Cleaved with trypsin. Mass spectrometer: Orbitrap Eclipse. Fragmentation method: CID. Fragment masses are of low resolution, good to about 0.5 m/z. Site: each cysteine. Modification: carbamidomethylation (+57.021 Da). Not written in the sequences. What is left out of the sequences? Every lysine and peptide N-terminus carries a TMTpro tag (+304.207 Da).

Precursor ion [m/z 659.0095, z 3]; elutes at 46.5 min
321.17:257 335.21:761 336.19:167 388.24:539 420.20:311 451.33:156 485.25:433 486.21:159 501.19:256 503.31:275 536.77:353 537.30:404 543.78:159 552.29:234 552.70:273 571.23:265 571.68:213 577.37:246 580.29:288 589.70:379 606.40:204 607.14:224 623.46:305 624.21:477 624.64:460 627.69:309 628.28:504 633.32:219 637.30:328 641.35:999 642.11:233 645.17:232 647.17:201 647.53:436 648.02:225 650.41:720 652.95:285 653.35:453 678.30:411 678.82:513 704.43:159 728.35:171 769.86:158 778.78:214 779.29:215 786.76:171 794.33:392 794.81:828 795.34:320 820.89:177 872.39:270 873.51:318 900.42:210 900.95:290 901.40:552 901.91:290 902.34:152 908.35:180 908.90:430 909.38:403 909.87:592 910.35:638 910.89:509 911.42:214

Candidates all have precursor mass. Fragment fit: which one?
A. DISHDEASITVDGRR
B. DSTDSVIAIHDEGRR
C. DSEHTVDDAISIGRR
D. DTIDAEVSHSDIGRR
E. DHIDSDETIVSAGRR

Pick A, DISHDEASITVDGRR. Count the b and y ions that match: 13 for A, 7 for B, 7 for C, 9 for D and 10 for E.

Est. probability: 0.99
Labelled peaks:
794.81 b12 2+
901.40 b14 2+
388.24 y3
653.35 precursor-H2O 3+
678.30 y12 2+
536.77 b7 2+
637.30 b9 2+
420.20 b1
580.29 b8 2+
503.31 y4
872.39 b5
552.29 y10 2+
778.78 y14 2+